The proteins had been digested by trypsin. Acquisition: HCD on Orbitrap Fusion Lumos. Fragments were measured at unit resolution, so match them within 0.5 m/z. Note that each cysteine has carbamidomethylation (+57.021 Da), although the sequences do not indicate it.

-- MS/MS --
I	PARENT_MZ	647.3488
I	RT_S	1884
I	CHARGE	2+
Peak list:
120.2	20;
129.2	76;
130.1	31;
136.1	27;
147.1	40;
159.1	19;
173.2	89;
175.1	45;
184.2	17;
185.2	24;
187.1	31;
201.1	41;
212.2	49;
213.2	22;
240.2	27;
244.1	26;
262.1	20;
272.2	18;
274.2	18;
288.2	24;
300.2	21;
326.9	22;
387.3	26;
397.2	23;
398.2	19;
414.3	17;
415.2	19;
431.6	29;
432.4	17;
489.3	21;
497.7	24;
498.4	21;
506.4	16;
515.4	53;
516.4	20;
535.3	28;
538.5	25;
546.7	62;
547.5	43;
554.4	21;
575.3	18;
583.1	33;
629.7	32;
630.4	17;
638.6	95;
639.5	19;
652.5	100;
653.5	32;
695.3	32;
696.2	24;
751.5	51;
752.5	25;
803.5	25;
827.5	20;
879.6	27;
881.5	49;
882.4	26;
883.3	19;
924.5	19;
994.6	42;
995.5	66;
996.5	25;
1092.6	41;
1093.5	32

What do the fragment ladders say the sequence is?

For precursor m/z 647.3488 and charge 2+: neutral mass 1292.683 Da.

The y-ion series, read from the C-terminus, with a start of 19.018 (water plus a proton):
y1 175.1: +156.1 = R
y2 288.2: +113.1 = L/I
y3 387.3: +99.1 = V
y4 515.4: +128.1 = K/Q
y5 652.5: +137.1 = H
y6 751.5: +99.0 = V
y7 879.6: +128.1 = K/Q
y8 994.6: +115.0 = D
Spacing between the final y ion and MH+: 299.1 = a gap consistent with L/I + W

The b series goes from the N-terminus, and its starting value is a proton (1.007):
b? 187.1: +186.1 = a gap consistent with W, or A + D, or E + G, or S + V
b? 300.2: +113.1 = L/I
b? 415.2: +115.0 = D

That gives [gap 186.1]LD(K/Q)VH(K/Q)VLR; these steps do not settle the rest. L = Leu or Ile.

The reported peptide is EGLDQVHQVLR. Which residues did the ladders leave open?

- EG: calculated 186.064, observed 186.1
Its calculated mass is 1292.684 Da, and the precursor gives 1292.683.

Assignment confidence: firm, 99%
Peak assignments:
mz,ion
652.5,y5
638.6,prec-H2O^2
515.4,y4
751.5,y6
175.1,y1
994.6,y8
583.1,y10^2
653.5,y5 isotope
187.1,b2
879.6,y7
387.3,y3
752.5,y6 isotope
288.2,y2
397.2,b4-H2O
326.9,y5^2
300.2,b3
554.4,y9^2
516.4,y4 isotope
159.1,a2
415.2,b4
272.2,a3